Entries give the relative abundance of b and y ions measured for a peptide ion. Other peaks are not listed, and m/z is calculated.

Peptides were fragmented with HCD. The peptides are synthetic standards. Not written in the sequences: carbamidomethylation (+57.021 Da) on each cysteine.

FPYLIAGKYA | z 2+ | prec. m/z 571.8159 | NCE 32
Peak: 245.13 / 58 [b2]; Peak: 253.12 / 59 [y2]; Peak: 381.21 / 34 [y3]
Peak: 408.19 / 63 [b3]; Peak: 438.23 / 70 [y4]; Peak: 498.28 / 90 [y9^2]
Peak: 509.27 / 88 [y5]; Peak: 521.28 / 43 [b4]; Peak: 622.36 / 100 [y6]
Peak: 735.44 / 71 [y7]; Peak: 898.50 / 61 [y8]

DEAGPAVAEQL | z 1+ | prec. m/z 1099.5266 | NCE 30
Peak: 245.08 / 15 [b2]; Peak: 260.16 / 25 [y2]; Peak: 316.11 / 17 [b3]
Peak: 373.14 / 29 [b4]; Peak: 389.20 / 7 [y3]; Peak: 460.24 / 10 [y4]
Peak: 470.19 / 13 [b5]; Peak: 541.23 / 100 [b6]; Peak: 559.31 / 17 [y5]
Peak: 640.29 / 98 [b7]; Peak: 711.33 / 40 [b8]; Peak: 727.40 / 33 [y7]
Peak: 784.42 / 20 [y8]; Peak: 840.37 / 17 [b9]; Peak: 855.46 / 8 [y9]
Peak: 968.43 / 6 [b10]

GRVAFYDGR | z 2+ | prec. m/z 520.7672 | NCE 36
Peak: 175.12 / 8 [y1]; Peak: 214.13 / 11 [b2]; Peak: 232.14 / 100 [y2]
Peak: 313.20 / 2 [b3]; Peak: 347.17 / 3 [y3]; Peak: 384.24 / 4 [b4]
Peak: 510.23 / 7 [y4]; Peak: 531.30 / 11 [b5]; Peak: 657.30 / 13 [y5]
Peak: 694.37 / 6 [b6]; Peak: 728.34 / 22 [y6]; Peak: 809.39 / 50 [b7]
Peak: 827.40 / 15 [y7]; Peak: 866.42 / 4 [b8]

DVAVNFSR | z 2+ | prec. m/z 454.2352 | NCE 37
Peak: 175.12 / 19 [y1]; Peak: 215.10 / 60 [b2]; Peak: 262.15 / 7 [y2]
Peak: 286.14 / 14 [b3]; Peak: 409.22 / 11 [y3]; Peak: 523.26 / 52 [y4]
Peak: 622.33 / 37 [y5]; Peak: 693.37 / 100 [y6]

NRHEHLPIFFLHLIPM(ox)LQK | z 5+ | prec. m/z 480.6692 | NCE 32
Peak: 147.11 / 13 [y1]; Peak: 269.13 / 3 [b4^2]; Peak: 271.15 / 3 [b2]
Peak: 275.17 / 9 [y2]; Peak: 295.49 / 3 [b7^3]; Peak: 316.68 / 12 [y5^2]
Peak: 337.66 / 97 [b5^2]; Peak: 388.26 / 26 [y3]; Peak: 394.20 / 100 [b6^2]
Peak: 408.21 / 8 [b3]; Peak: 442.73 / 35 [b7^2]; Peak: 468.27 / 12 [y11^3]
Peak: 498.29 / 11 [y8^2]; Peak: 499.27 / 43 [b8^2]; Peak: 514.61 / 56 [b12^3]
Peak: 535.29 / 9 [y4]; Peak: 537.25 / 18 [b4]; Peak: 552.30 / 40 [b13^3]
Peak: 554.83 / 3 [y9^2]; Peak: 572.80 / 25 [b9^2]; Peak: 590.00 / 8 [b14^3]
Peak: 628.37 / 6 [y10^2]; Peak: 632.34 / 37 [y5]; Peak: 646.34 / 38 [b10^2]
Peak: 674.31 / 36 [b5]; Peak: 701.90 / 7 [y11^2]; Peak: 702.88 / 36 [b11^2]
Peak: 745.43 / 6 [y6]; Peak: 771.41 / 18 [b12^2]; Peak: 787.40 / 30 [b6]
Peak: 827.95 / 4 [b13^2]; Peak: 858.51 / 7 [y7]; Peak: 995.57 / 3 [y8]
Peak: 996.56 / 2 [y16^2]

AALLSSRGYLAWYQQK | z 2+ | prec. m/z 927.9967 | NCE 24
Peak: 143.08 / 1 [b2]; Peak: 147.11 / 12 [y1]; Peak: 256.17 / 11 [b3]
Peak: 275.17 / 27 [y2]; Peak: 369.25 / 3 [b4]; Peak: 403.23 / 21 [y3]
Peak: 552.31 / 4 [b11^2]; Peak: 566.29 / 43 [y4]; Peak: 645.35 / 8 [b12^2]
Peak: 699.41 / 6 [b7]; Peak: 726.89 / 5 [b13^2]; Peak: 743.88 / 4 [y12^2]
Peak: 752.37 / 31 [y5]; Peak: 800.42 / 8 [y13^2]; Peak: 823.41 / 19 [y6]
Peak: 854.94 / 12 [b15^2]; Peak: 856.96 / 5 [y14^2]; Peak: 892.48 / 4 [y15^2]
Peak: 919.50 / 100 [b9]; Peak: 936.49 / 8 [y7]; Peak: 1032.58 / 24 [b10]
Peak: 1103.62 / 44 [b11]; Peak: 1156.58 / 4 [y9]; Peak: 1289.70 / 44 [b12]
Peak: 1452.76 / 28 [b13]; Peak: 1486.74 / 4 [y12]; Peak: 1580.82 / 24 [b14]
Peak: 1708.88 / 8 [b15]

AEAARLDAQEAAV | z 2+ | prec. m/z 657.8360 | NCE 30
Peak: 118.09 / 14 [y1]; Peak: 189.12 / 34 [y2]; Peak: 201.09 / 24 [b2]
Peak: 260.16 / 5 [y3]; Peak: 272.12 / 13 [b3]; Peak: 343.16 / 4 [b4]
Peak: 389.20 / 4 [y4]; Peak: 463.74 / 45 [b9^2]; Peak: 499.26 / 14 [b5]
Peak: 528.26 / 100 [b10^2]; Peak: 563.78 / 29 [b11^2]; Peak: 612.35 / 5 [b6]
Peak: 727.37 / 19 [b7]; Peak: 798.41 / 22 [b8]; Peak: 926.47 / 45 [b9]
Peak: 1055.51 / 31 [b10]; Peak: 1114.59 / 4 [y11]; Peak: 1126.55 / 32 [b11]
Peak: 1197.59 / 12 [b12]

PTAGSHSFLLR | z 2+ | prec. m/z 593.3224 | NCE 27
Peak: 175.12 / 30 [y1]; Peak: 199.11 / 41 [b2]; Peak: 270.14 / 8 [b3]
Peak: 288.20 / 5 [y2]; Peak: 327.17 / 8 [b4]; Peak: 386.73 / 8 [y6^2]
Peak: 401.29 / 5 [y3]; Peak: 414.20 / 14 [b5]; Peak: 458.75 / 19 [y8^2]
Peak: 494.27 / 97 [y9^2]; Peak: 544.80 / 100 [y10^2]; Peak: 548.36 / 13 [y4]
Peak: 551.26 / 17 [b6]; Peak: 635.39 / 45 [y5]; Peak: 772.45 / 43 [y6]
Peak: 859.48 / 27 [y7]; Peak: 916.50 / 53 [y8]; Peak: 987.54 / 80 [y9]
Peak: 1011.53 / 5 [b10]; Peak: 1088.58 / 34 [y10]

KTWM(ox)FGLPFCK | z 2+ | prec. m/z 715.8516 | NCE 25
Peak: 147.11 / 16 [y1]; Peak: 230.15 / 11 [b2]; Peak: 307.14 / 41 [y2]
Peak: 416.23 / 5 [b3]; Peak: 454.21 / 9 [y3]; Peak: 489.25 / 4 [b8^2]
Peak: 508.24 / 1 [y8^2]; Peak: 551.26 / 100 [y4]; Peak: 563.26 / 4 [b4]
Peak: 601.28 / 9 [y9^2]; Peak: 642.80 / 5 [b10^2]; Peak: 651.80 / 9 [y10^2]
Peak: 664.35 / 6 [y5]; Peak: 710.33 / 8 [b5]; Peak: 721.37 / 24 [y6]
Peak: 767.35 / 4 [b6]; Peak: 868.44 / 20 [y7]; Peak: 880.44 / 65 [b7]
Peak: 977.49 / 2 [b8]; Peak: 1015.47 / 13 [y8]; Peak: 1124.56 / 21 [b9]
Peak: 1201.55 / 20 [y9]; Peak: 1284.59 / 13 [b10]; Peak: 1302.60 / 26 [y10]

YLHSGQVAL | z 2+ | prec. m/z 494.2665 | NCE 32
Peak: 132.10 / 49 [y1]; Peak: 203.14 / 38 [y2]; Peak: 343.67 / 8 [b6^2]
Peak: 393.20 / 3 [b7^2]; Peak: 414.21 / 21 [b3]; Peak: 501.25 / 7 [b4]
Peak: 558.27 / 7 [b5]; Peak: 686.33 / 100 [b6]; Peak: 785.39 / 50 [b7]
Peak: 856.43 / 14 [b8]

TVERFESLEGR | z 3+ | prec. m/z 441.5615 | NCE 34
Peak: 175.12 / 11 [y1]; Peak: 201.12 / 14 [b2]; Peak: 232.14 / 35 [y2]
Peak: 361.18 / 18 [y3]; Peak: 474.27 / 8 [y4]; Peak: 486.27 / 3 [b4]
Peak: 497.26 / 23 [y8^2]; Peak: 561.30 / 23 [y5]; Peak: 561.78 / 100 [y9^2]
Peak: 611.31 / 38 [y10^2]; Peak: 633.34 / 2 [b5]; Peak: 690.34 / 8 [y6]
Peak: 762.38 / 8 [b6]; Peak: 837.41 / 13 [y7]; Peak: 849.41 / 3 [b7]
Peak: 962.49 / 1 [b8]

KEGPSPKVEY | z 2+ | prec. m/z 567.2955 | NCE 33
Peak: 182.08 / 62 [y1]; Peak: 258.14 / 21 [b2]; Peak: 311.12 / 20 [y2]
Peak: 315.17 / 11 [b3]; Peak: 362.70 / 8 [b7^2]; Peak: 410.19 / 5 [y3]
Peak: 412.24 / 30 [b8^2]; Peak: 476.76 / 84 [b9^2]; Peak: 499.25 / 36 [b5]
Peak: 596.30 / 18 [b6]; Peak: 635.34 / 67 [y5]; Peak: 722.37 / 8 [y6]
Peak: 724.40 / 72 [b7]; Peak: 819.42 / 18 [y7]; Peak: 823.47 / 72 [b8]
Peak: 876.45 / 100 [y8]; Peak: 952.51 / 21 [b9]; Peak: 1005.49 / 54 [y9]

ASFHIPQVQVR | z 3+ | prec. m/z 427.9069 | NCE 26
Peak: 159.08 / 16 [b2]; Peak: 175.12 / 15 [y1]; Peak: 201.63 / 2 [y3^2]
Peak: 274.19 / 19 [y2]; Peak: 278.65 / 2 [b5^2]; Peak: 327.17 / 5 [b6^2]
Peak: 363.72 / 20 [y6^2]; Peak: 391.20 / 12 [b7^2]; Peak: 402.25 / 83 [y3]
Peak: 440.74 / 1 [b8^2]; Peak: 443.20 / 24 [b4]; Peak: 488.79 / 8 [y8^2]
Peak: 501.31 / 77 [y4]; Peak: 554.30 / 7 [b10^2]; Peak: 556.29 / 48 [b5]
Peak: 562.32 / 8 [y9^2]; Peak: 605.84 / 15 [y10^2]; Peak: 629.37 / 16 [y5]
Peak: 653.34 / 7 [b6]; Peak: 726.43 / 100 [y6]; Peak: 781.40 / 22 [b7]
Peak: 839.51 / 16 [y7]; Peak: 880.47 / 2 [b8]; Peak: 976.57 / 1 [y8]